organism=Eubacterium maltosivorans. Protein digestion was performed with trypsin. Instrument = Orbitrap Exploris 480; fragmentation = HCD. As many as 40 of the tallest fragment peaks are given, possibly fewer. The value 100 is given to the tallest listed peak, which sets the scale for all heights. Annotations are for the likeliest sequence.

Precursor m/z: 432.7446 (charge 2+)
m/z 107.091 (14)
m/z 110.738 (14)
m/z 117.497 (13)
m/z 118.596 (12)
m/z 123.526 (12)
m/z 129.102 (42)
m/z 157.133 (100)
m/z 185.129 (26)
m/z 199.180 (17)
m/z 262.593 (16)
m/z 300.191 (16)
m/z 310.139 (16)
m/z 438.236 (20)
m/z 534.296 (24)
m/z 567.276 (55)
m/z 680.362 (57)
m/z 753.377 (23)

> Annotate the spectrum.
y2 +YQ: 310.139
y3 +K: 438.236
y4 +E: 567.276
y5 +I: 680.362
b2 +AL: 185.129
a2: 157.133
int(IEKY): 534.296

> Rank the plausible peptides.
ALIEKYQ [confident, 98%]